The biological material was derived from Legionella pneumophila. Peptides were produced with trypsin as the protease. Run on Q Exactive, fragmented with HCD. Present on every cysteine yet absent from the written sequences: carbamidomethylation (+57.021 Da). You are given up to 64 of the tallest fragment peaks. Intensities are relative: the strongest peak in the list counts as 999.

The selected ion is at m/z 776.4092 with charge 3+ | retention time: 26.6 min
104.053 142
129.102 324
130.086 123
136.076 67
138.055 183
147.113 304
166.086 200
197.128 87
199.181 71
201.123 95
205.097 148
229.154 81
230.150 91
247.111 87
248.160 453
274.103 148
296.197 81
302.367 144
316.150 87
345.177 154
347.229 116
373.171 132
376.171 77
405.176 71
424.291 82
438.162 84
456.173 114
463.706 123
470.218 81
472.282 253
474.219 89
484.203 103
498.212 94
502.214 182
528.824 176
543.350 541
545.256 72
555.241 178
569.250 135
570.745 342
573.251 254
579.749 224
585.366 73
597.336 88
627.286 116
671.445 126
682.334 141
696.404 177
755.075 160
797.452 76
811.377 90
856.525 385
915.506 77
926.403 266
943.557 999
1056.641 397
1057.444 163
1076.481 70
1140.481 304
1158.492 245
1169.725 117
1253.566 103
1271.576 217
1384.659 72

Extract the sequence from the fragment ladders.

Neutral precursor mass: 2326.206 Da, from m/z 776.4092 at charge 3+.

From the C-terminus, the y series, with water plus one proton (19.018) as its origin:
y1 147.113: +128.095 = K
y2 248.160: +101.047 = T
y3 347.229: +99.069 = V
y5 543.350: +196.121 = maybe P + V; order not shown
y6 671.445: +128.095 = K
y8 856.525: +185.080 = maybe A + N, or G + Q; order not shown
y9 943.557: +87.032 = S
y10 1056.641: +113.084 = L/I
y11 1169.725: +113.084 = L/I
From the end of the y ladder to the whole peptide (MH+): 1157.49 = a gap (residues unknown)

b series | from N-terminus | start H+ (1.007):
b2 247.111: +246.104 = maybe M(+15.99) + V; order not shown
b4 498.212: +251.101 = maybe H + N; order not shown
b5 569.250: +71.038 = A
b6 682.334: +113.084 = L/I
b7 811.377: +129.043 = E
b8 926.403: +115.026 = D
b9 1057.444: +131.041 = M
b10 1158.492: +101.048 = T
b11 1271.576: +113.084 = L/I
b12 1384.659: +113.083 = L/I

Result: [gap 246.104][gap 251.101]ALEDMTLLS[gap 185.080]K[gap 196.121]VTK, incomplete where a mass is shown. L stands for leucine or isoleucine, which have the same mass.

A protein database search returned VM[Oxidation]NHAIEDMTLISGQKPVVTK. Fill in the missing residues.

Gap 246.104 -> VM[Oxidation] (246.104)
Gap 251.101 -> NH (251.102)
Gap 185.080 -> GQ (185.080)
Gap 196.121 -> PV (196.121)
Peptide mass: 2326.202 Da (calculated).

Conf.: 99%
Peak labels:
M immonium: 104.053
y1-H2O+: 129.102
y1-NH3+: 130.086
y1+: 147.113
PV internal: 197.128
IS internal: 201.123
y2-H2O+: 230.150
b2+: 247.111
y2+: 248.160
PVV internal: 296.197
y3+: 347.229
KPVV internal: 424.291
b8++: 463.706
a4+: 470.218
y9++: 472.282
b4+: 498.212
y10++: 528.824
y5+: 543.350
b5+: 569.250
b10-H2O++: 570.745
b10++: 579.749
y11++: 585.366
b11-H2O++: 627.286
y6+: 671.445
b6+: 682.334
precursor-CH4SO+++: 755.075
b7+: 811.377
y8+: 856.525
y17++: 915.506
b8+: 926.403
y9+: 943.557
y10+: 1056.641
b9+: 1057.444
b10-H2O+: 1140.481
b10+: 1158.492
y11+: 1169.725
b11-H2O+: 1253.566
b11+: 1271.576
b12+: 1384.659